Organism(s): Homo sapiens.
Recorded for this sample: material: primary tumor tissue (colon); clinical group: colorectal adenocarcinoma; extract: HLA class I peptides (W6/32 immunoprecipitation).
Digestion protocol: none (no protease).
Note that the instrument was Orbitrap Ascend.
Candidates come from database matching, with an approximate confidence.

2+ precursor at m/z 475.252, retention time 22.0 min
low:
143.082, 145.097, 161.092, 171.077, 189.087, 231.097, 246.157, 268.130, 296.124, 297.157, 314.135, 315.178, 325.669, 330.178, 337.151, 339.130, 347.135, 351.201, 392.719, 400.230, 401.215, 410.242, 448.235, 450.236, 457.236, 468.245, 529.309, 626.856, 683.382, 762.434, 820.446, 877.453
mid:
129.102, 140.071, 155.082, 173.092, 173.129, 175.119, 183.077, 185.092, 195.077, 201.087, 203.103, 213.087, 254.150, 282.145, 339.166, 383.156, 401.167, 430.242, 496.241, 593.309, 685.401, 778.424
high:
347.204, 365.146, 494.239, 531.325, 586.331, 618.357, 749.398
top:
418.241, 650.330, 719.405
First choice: ETTSIATAR
Confidence: very strong
Lower-ranked matches: none
Modifications: none
Explained intensity: 50%
Cleavages seen: 8 of 8
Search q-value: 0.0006
From protein: Zinc finger MYM-type protein 3 (ZMYM3, Q14202)
Protein positions: 161-169
Taxon: Homo sapiens
Neutral mass: 948.489 Da
Order not shown by the fragments: none
Explained peaks:
| m/z | ion |
|---|---|
| 145.097 | int(AT-CO) |
| 155.082 | int(AT-H2O) |
| 161.092 | int(TS-CO) |
| 171.077 | int(TS-H2O) |
| 173.092 | int(AT) |
| 175.119 | y1 |
| 189.087 | int(TS) |
| 203.103 | a2 |
| 213.087 | b2-H2O |
| 231.097 | b2 |
| 246.157 | y2 |
| 314.135 | b3-H2O |
| 330.178 | y3-NH3 |
| 347.204 | y3 |
| 351.201 | y7-H2O++ |
| 400.230 | y4-H2O |
| 401.167 | b4-H2O |
| 401.215 | y4-NH3 |
| 418.241 | y4 |
| 531.325 | y5 |
| 618.357 | y6 |
| 719.405 | y7 |
| 820.446 | y8 |